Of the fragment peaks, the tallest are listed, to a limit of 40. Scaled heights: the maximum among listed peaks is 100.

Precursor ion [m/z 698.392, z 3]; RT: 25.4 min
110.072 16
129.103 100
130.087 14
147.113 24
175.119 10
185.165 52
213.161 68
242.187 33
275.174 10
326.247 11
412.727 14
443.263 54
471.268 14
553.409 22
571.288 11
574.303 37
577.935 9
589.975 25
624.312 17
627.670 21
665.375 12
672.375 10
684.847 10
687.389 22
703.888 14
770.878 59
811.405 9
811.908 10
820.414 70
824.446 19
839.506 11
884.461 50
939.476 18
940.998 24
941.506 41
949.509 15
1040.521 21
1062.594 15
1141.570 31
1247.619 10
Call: VLIKVGDNITTDHIMPAGAK
Est. probability: 0.99
Molecular formula: C92H157N25O28S
Calculated mass: 2092.1351 Da
Backbone bonds with an ion: 15 of 19
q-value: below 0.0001
Measured neutral mass: 2092.154 Da
Interpreted peaks:
110.072 16 imm H
129.103 100 y1-H2O
130.087 14 y1-NH3
147.113 24 y1
175.119 10 ?
185.165 52 a2
213.161 68 b2
242.187 33 internal IK
275.174 10 y3
326.247 11 b3
412.727 14 y8++
443.263 54 y5
471.268 14 ?
553.409 22 b5
571.288 11 y11++
574.303 37 y6
577.935 9 ?
589.975 25 y17+++
624.312 17 ?
627.670 21 y18+++
665.375 12 ?
672.375 10 ?
684.847 10 y13++
687.389 22 y7
703.888 14 b13++
770.878 59 y15++
811.405 9 y16-H2O++
811.908 10 y16-H2O++ isotope
820.414 70 y16++
824.446 19 y8
839.506 11 b8
884.461 50 y17++
939.476 18 y9
940.998 24 y18++
941.506 41 y18++ isotope
949.509 15 ?
1040.521 21 y10
1062.594 15 ?
1141.570 31 y11
1247.619 10 ?

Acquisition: Sample source (organism): Desulfofundulus sp. TPOSR. Recorded for this sample: strain: TPOSR (DSM 110707); genome: GCF_011393055.1; material: cells; treatment: lactate (20 mM) as electron donor; time: mid-exponential phase. Digestion of the proteins employed trypsin. Acquisition details: instrument Orbitrap Exploris 480, fragmentation HCD.